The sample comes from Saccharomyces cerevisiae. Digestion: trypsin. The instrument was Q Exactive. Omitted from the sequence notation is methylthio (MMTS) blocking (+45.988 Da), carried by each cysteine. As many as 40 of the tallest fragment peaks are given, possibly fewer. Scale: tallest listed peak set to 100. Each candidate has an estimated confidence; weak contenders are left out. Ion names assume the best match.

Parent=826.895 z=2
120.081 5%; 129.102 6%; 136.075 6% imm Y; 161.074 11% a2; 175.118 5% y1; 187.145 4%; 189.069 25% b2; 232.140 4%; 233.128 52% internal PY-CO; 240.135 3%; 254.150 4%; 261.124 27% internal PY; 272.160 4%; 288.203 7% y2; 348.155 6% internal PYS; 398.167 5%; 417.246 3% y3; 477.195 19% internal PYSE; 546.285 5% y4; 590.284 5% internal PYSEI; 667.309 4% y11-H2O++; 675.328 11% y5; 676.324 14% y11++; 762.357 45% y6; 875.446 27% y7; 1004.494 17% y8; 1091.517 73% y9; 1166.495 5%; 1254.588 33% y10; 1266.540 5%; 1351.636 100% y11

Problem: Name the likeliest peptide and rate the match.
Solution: GMIPYSEISEEEIR
Chance of being right: 99%

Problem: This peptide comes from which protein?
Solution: Nicotinamide riboside transporter 1 (NRT1, Q08485), residues 528 to 541.

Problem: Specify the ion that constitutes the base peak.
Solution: The peak at m/z 1351.636 is y11: the last 11 residues (PYSEISEEEIR), charge 1+.

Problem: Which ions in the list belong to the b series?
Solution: b2.

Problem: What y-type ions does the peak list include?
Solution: y1, y2, y3, y4, y5, y6, y7, y8, y9, y10 and y11.